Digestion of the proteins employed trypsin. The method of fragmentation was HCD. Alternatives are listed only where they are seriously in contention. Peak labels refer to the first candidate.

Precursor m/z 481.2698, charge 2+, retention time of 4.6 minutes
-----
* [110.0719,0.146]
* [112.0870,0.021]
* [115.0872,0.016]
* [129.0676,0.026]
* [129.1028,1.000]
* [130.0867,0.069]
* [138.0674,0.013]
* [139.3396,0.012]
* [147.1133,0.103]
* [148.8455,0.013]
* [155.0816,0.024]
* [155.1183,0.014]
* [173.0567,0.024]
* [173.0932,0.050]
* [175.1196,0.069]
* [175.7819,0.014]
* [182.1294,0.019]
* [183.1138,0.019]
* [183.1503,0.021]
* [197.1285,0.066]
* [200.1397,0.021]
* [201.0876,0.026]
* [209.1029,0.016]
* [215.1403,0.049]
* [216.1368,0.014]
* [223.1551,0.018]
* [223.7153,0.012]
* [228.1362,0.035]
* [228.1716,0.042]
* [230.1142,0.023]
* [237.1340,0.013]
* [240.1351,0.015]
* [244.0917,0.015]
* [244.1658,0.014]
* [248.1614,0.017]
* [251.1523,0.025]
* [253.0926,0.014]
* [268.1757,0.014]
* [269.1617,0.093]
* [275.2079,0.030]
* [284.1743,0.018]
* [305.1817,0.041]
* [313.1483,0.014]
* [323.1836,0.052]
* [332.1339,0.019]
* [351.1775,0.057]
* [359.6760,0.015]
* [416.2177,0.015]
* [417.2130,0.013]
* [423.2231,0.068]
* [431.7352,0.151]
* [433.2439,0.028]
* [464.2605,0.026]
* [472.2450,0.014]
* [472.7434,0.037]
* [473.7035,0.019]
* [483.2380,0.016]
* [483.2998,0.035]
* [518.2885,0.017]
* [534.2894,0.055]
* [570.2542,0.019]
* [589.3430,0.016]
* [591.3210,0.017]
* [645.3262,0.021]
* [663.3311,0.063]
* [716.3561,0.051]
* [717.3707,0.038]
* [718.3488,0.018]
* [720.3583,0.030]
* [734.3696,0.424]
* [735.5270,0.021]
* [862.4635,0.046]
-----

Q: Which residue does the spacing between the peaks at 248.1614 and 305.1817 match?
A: A gap of 57.0203 fits glycine (G), residue mass 57.0215.

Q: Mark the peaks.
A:
| m/z | ion |
|---|---|
| 147.1133 | y1 +K |
| 248.1614 | y2 +T |
| 305.1817 | y3 +G |
| 433.2439 | y4 +Q |
| 534.2894 | y5 +T |
| 663.3311 | y6 +E |
| 734.3696 | y7 +A |
| 862.4635 | y8 +K |
| 431.7352 | y8(2+) |
| 228.1716 | b2 +VK |
| 129.1028 | y1-H2O |
| 130.0867 | y1-NH3 |
| 416.2177 | y4-NH3 |
| 645.3262 | y6-H2O |
| 716.3561 | y7-H2O |
| 423.2231 | y8-NH3(2+) |

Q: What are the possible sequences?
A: {"VKAETQGTK": 0.99}

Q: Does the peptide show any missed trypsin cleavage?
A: 1 (after K2).

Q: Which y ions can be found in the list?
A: y1, y2, y3, y4, y5, y6, y7 and y8.